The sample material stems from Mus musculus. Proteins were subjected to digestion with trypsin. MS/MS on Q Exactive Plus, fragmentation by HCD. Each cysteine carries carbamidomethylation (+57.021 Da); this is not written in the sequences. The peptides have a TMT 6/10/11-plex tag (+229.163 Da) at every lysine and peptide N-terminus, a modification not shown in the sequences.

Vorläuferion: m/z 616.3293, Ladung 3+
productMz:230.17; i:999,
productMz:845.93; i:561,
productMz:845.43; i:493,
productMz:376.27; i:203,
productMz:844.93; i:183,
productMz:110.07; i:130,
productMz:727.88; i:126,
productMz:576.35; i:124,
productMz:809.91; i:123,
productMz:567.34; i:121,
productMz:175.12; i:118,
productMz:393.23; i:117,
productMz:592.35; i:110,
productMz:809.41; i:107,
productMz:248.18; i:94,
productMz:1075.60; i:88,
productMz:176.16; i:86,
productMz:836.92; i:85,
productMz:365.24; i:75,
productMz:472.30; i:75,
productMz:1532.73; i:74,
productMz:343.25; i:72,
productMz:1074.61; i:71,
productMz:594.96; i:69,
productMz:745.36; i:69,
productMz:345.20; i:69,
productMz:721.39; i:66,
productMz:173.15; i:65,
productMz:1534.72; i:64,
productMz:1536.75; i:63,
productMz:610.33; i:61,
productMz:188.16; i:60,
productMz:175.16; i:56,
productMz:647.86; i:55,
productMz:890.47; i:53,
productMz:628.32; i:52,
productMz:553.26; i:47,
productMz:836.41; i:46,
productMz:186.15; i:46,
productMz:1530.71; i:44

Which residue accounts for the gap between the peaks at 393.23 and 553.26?
That is a gap of 160.03, so it matches cysteine (C) with carbamidomethylation (residue mass 160.03).

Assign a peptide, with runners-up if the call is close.
YCSEKESEK
Confidence: 0.99

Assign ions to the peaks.
376.27 is y1; 592.35 is y3; 721.39 is y4; 647.86 is y7^2; 727.88 is y8^2; 393.23 is b1; 553.26 is b2; 628.32 is b6^2; 365.24 is a1; 610.33 is prec-18^3; 230.17 is intact tag